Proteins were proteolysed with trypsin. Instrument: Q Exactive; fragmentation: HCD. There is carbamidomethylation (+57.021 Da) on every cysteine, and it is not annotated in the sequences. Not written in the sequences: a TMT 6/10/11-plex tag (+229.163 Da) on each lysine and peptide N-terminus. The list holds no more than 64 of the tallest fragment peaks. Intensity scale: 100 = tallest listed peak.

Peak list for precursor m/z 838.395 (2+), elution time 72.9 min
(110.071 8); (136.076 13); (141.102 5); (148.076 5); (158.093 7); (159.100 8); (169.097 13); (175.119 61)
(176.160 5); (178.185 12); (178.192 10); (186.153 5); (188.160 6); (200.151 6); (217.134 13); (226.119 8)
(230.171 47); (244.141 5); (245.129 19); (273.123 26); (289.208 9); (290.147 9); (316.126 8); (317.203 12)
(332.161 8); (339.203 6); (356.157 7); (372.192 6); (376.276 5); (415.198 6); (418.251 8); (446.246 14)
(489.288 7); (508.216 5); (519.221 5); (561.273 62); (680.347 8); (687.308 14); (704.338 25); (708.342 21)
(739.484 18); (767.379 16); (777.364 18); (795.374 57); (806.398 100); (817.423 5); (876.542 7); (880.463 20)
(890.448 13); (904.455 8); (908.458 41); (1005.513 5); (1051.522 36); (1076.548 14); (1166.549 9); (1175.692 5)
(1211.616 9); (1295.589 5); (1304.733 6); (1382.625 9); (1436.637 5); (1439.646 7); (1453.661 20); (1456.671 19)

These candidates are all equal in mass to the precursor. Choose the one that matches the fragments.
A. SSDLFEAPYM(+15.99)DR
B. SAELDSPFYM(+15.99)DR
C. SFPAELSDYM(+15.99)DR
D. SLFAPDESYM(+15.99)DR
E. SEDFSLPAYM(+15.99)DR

The answer is E, SEDFSLPAYM(+15.99)DR.

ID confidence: firm, 99%
Assignments: Imm-Y 136.076 | y1-NH3 158.093 | y1 175.119 | cleaved tag 230.171 | y2-NH3 273.123 | a1 289.208 | y2 290.147 | b1 317.203 | PAY internal 332.161 | a2 418.251 | b2 446.246 | b3 561.273 | a4 680.347 | y6-CH4SO 704.338 | b4 708.342 | a5 767.379 | b5-H2O 777.364 | b5 795.374 | precursor-CH4SO^2 806.398 | y7-CH4SO 817.423 | a6 880.463 | b6-H2O 890.448 | y8-CH4SO 904.455 | b6 908.458 | b7 1005.513 | y9-CH4SO 1051.522 | b8 1076.548 | y10-CH4SO 1166.549 | y11-CH4SO 1295.589